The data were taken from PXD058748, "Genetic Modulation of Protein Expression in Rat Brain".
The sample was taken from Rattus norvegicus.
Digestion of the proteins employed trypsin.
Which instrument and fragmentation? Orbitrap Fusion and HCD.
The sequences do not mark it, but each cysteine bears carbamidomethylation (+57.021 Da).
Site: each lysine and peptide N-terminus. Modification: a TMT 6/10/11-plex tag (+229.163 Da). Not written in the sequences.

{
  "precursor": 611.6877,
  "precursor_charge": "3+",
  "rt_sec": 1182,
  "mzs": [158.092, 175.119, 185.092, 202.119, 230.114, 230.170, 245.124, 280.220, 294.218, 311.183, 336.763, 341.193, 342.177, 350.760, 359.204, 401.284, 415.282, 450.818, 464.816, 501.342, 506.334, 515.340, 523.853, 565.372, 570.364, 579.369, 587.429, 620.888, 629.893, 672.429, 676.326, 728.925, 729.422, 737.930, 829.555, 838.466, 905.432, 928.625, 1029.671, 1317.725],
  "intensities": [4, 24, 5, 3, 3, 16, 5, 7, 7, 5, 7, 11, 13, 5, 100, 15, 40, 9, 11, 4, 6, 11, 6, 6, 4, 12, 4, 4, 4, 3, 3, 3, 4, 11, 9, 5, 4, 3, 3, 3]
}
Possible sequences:
  KLEVTQTTDPSR (0.99)
Mods: only the fixed ones
Calculated mass: 1832.0409 Da
Precursor mass error: +0.2 ppm
Explained intensity: 82%
Backbone bonds with an ion: 9 of 11
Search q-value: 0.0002
Protein's organism: Rattus norvegicus
Observed mass: 1832.041 Da
Residues the ladder does not order: T8-D9, P10-S11
What each peak is: y1 (175.119) | y3 (359.204) | y6 (676.326) | y8 (905.432) | b1 (587.429) | b1^2 (294.218) | b2^2 (350.760) | b3 (829.555) | b3^2 (415.282) | b4 (928.625) | b4^2 (464.816) | b5 (1029.671) | b5^2 (515.340) | b6^2 (579.369) | b7^2 (629.893) | b9^2 (737.930) | y1-17 (158.092) | y2-17 (245.124) | y3-18 (341.193) | y3-17 (342.177) | b5-18^2 (506.334) | b6-18^2 (570.364) | b7-18^2 (620.888) | b9-18^2 (728.925) | b9-17^2 (729.422) | PS internal (185.092) | TQ-28 internal (202.119) | TQ internal (230.114) | cleaved tag (230.170)